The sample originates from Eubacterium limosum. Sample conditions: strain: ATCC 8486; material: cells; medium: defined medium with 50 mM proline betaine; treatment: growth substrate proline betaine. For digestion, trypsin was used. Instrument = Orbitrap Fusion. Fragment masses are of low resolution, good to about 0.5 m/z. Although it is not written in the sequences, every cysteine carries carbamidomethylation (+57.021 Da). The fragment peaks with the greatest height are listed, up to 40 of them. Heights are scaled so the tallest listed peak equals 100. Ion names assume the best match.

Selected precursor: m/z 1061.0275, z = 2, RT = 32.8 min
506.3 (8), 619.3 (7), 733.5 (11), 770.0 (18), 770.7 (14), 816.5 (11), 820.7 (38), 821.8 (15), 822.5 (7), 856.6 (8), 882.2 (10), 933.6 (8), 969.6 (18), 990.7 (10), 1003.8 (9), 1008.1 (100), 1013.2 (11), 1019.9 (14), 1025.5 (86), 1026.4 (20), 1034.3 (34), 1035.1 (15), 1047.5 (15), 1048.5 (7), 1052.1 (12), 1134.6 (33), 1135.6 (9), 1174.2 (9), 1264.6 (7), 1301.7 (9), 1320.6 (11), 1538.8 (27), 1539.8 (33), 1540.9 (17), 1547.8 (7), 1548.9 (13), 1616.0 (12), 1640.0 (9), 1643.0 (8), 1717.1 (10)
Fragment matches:
m/z 506.3: y4
m/z 619.3: y5
m/z 733.5: y6
m/z 820.7: y7
m/z 933.6: y8
m/z 1047.5: y9
m/z 1134.6: y10
m/z 1320.6: y12
m/z 1301.7: b13
m/z 1616.0: b16
m/z 1717.1: b17
m/z 969.6: b10-H2O
m/z 1052.1: precursor-H2O 2+
m/z 821.8: y7 M+1
m/z 1048.5: y9 M+1
m/z 1135.6: y10 M+1
Best candidate: VISAVEMASVSNISNLTN(deam)DR - strong, 85%
Theoretical neutral mass: 2120.0419 Da; Explained intensity: 31%; Bonds covered: 9 of 19; Neutral mass: 2120.040 Da; Order taken from the database: V1-A8, S9-V10, N18-R20